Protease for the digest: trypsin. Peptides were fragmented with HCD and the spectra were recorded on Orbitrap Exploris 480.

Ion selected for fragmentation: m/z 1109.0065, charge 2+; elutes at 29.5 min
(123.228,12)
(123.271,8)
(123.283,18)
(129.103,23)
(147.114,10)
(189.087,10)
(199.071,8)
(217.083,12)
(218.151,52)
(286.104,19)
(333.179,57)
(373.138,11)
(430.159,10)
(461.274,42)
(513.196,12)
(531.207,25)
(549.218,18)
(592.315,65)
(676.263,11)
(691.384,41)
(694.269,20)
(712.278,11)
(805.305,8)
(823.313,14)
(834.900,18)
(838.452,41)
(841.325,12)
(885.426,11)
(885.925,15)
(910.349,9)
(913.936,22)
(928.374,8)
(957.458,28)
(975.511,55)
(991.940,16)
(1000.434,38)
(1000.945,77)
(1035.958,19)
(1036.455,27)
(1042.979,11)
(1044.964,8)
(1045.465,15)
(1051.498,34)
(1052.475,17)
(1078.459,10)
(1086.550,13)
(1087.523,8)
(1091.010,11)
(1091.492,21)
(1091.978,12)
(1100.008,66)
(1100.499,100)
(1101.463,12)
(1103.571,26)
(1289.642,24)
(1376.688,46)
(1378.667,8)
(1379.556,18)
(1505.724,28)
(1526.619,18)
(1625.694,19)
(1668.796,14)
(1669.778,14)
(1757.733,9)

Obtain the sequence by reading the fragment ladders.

Precursor at m/z 1109.0065 and 2+, hence neutral mass 2215.998 Da.

y ions, from the C-terminus, starting at water plus a proton (19.018):
y1 147.114: +128.096 = K
y2 218.151: +71.037 = A
y3 333.179: +115.028 = D
y4 461.274: +128.095 = K
y5 592.315: +131.041 = M
y6 691.384: +99.069 = V
y7 838.452: +147.068 = F
y8 975.511: +137.059 = H
y9 1103.571: +128.060 = Q
y10 1289.642: +186.071 = W
y11 1376.688: +87.046 = S
y12 1505.724: +129.036 = E
y13 1668.796: +163.072 = Y
What remains between the final y ion and the whole peptide (MH+)? 548.21 = an unread stretch

The b ladder begins at 1.007 (a proton) and is read from the N-terminus:
b2 217.083: +216.076 = a gap that fits C + L/I, or D + T, or E + S (order open)
b 549.218: +332.135 = an unread stretch
b 712.278: +163.060 = Y
b 841.325: +129.047 = E
b 1379.556: +538.231 = an unread stretch
b 1526.619: +147.063 = F
b 1625.694: +99.075 = V

Putting the steps together: (216.076 Da)(332.135 Da)YESWQHFVMKDAK. This is not a full sequence.

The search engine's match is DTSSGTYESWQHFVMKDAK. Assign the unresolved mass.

216.076 = DT (calculated 216.075)
332.135 = SSGT (calculated 332.133)
Peptide mass: 2215.984 Da (calculated).

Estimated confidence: 99%
Labelled peaks: y1-H2O 129.103; y1 147.114; a2 189.087; b2-H2O 199.071; b2 217.083; y2 218.151; b3-H2O 286.104; y3 333.179; b4-H2O 373.138; b5-H2O 430.159; y4 461.274; b6-H2O 531.207; b6 549.218; y5 592.315; y6 691.384; b7-H2O 694.269; b7 712.278; b8-H2O 823.313; y13²⁺ 834.900; y7 838.452; b8 841.325; y14²⁺ 885.426; y14²⁺ M+1 885.925; b9-H2O 910.349; y15²⁺ 913.936; y16²⁺ 957.458; y8 975.511; b17²⁺ 1000.434; b17²⁺ M+1 1000.945; b18²⁺ 1035.958; b18²⁺ M+1 1036.455; y18-NH3²⁺ 1042.979; y18²⁺ 1051.498; y9-NH3 1086.550; precursor-H2O²⁺ 1100.008; precursor-NH3²⁺ 1100.499; y9 1103.571; y10 1289.642; y11 1376.688; b12 1379.556; y12 1505.724; b13 1526.619; b14 1625.694; y13 1668.796